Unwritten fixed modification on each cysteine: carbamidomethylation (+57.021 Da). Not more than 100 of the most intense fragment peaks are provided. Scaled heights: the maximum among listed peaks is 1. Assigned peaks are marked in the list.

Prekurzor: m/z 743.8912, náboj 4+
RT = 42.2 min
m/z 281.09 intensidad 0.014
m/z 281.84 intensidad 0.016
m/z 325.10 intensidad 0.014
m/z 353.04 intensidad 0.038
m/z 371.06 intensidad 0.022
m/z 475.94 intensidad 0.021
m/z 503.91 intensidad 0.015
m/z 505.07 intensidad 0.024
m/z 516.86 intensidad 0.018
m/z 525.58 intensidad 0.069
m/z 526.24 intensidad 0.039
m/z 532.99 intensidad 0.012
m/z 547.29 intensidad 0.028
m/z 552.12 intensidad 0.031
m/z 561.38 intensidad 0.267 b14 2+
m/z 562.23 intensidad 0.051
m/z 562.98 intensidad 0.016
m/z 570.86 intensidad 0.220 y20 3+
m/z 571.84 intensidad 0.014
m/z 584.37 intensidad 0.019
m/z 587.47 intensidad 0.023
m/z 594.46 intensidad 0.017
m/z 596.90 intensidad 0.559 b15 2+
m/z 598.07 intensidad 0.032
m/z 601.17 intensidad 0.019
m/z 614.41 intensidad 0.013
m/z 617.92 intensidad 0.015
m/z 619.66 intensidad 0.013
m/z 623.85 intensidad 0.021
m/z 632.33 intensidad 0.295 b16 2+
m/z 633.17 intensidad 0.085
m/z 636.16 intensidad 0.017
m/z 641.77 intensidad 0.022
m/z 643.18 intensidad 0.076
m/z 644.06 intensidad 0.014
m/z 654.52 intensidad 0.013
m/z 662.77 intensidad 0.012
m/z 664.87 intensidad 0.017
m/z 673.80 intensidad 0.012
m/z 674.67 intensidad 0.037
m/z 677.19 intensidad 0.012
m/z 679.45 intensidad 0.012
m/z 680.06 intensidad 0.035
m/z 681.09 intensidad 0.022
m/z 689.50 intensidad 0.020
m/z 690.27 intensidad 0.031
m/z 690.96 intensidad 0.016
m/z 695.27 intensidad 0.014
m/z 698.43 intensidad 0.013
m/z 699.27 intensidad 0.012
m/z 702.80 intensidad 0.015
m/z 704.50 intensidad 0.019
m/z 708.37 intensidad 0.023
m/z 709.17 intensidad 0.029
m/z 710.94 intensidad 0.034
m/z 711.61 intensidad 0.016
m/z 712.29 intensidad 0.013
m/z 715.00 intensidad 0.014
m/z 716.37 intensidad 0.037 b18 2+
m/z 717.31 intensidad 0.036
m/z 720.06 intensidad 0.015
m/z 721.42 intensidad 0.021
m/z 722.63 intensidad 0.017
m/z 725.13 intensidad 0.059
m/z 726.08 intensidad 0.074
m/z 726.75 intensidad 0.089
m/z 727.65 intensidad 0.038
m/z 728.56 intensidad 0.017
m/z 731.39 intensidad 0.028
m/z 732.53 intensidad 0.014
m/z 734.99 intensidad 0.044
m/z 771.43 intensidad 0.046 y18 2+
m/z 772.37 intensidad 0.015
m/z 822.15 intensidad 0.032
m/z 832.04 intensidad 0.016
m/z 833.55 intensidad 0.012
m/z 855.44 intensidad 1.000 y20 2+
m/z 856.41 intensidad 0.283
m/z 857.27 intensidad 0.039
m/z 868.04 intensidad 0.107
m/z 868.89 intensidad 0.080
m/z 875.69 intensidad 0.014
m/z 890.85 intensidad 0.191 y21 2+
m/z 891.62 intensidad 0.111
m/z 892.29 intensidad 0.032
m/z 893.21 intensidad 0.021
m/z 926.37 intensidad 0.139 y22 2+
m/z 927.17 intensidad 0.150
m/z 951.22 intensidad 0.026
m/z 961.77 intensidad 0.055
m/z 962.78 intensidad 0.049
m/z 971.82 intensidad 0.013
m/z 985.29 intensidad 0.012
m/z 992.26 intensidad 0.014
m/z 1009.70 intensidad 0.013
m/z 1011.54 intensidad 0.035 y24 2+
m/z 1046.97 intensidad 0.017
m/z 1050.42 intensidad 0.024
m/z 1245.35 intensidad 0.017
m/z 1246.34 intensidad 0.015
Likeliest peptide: LASVPAGGGAVAVAAAPAGGGAAAGGAAAEPAKEEK (fairly high, 90%)
Molecular formula: C127H210N38O44
Calculated monoisotopic mass: 2971.5363 Da
Bond coverage: 5 of 35
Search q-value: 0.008

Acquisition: The proteins were cleaved with trypsin. Fragmentation was carried out by CID. Fragments were measured at unit resolution, so match them within 0.5 m/z.